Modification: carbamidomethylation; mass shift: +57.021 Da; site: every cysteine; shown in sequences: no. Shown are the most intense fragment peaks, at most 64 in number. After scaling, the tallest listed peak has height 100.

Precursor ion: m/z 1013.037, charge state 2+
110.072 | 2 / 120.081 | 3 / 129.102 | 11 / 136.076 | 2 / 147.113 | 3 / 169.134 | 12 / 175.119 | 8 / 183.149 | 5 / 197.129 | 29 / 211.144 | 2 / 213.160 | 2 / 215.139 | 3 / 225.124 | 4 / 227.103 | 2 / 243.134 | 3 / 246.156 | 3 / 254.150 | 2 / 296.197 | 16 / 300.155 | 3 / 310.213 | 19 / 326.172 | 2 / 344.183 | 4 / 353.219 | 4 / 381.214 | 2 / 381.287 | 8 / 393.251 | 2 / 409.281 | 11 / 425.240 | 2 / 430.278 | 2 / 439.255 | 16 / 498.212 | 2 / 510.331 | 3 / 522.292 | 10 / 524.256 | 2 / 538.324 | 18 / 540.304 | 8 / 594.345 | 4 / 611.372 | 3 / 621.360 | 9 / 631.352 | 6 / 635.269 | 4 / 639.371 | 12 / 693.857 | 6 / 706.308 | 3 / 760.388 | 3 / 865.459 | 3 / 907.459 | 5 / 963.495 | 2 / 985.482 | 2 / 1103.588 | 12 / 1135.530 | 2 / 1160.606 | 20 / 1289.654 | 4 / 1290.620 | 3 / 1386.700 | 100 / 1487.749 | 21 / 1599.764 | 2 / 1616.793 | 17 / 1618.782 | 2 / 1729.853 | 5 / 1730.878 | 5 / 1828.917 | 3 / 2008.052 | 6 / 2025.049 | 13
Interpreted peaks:
y1+: 175.119
y2+: 246.156
y4+: 430.278
y6+: 631.352
y7+: 760.388
y8+: 907.459
y10+: 1103.588
y11+: 1160.606
y12+: 1289.654
y13+: 1386.700
y13++: 693.857
y14+: 1487.749
y15+: 1616.793
y18++: 963.495
b2+: 197.129
b3+: 296.197
b4+: 409.281
b5+: 538.324
b6+: 639.371
b8+: 865.459
y15-NH3+: 1599.764
b6-H2O+: 621.360
a2+: 169.134
a4+: 381.287
a5+: 510.331
a6+: 611.372
VL internal: 213.160
LE-CO internal: 215.139
LE-H2O internal: 225.124
PE internal: 227.103
LE internal: 243.134
GPV internal: 254.150
PVL internal: 310.213
LET-H2O internal: 326.172
LET internal: 344.183
PVLE internal: 439.255
PVLET internal: 540.304
imm(F): 120.081
Candidates, best first: {"VPVLETPEGPVFESNAIAR": "99%"}
Formula: C91H145N23O29; Calculated monoisotopic mass: 2024.0579 Da; Backbone bonds with an ion: 15 of 18; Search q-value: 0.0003; Stretches of unproven order: P10-V11, S14-N15, A16-I17

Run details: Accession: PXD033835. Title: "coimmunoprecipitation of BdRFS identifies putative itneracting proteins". This one is from Brachypodium distachyon. The study looks for proteins that interact with the Brachypodium distachyon Regulator of Stress and Flowering protein (BdRFS) in healthy leaf tissue. An N-terminally His-SUMO-tagged BdRFS, truncated by its first 45 residues to make it soluble, was used as bait for co-immunoprecipitation, and the eluted proteins were identified by LC-MS/MS. The proteins were cleaved with trypsin. MS/MS acquired on Q Exactive HF. Processing: isotope clusters collapsed and converted to charge 1; other peaks left as measured.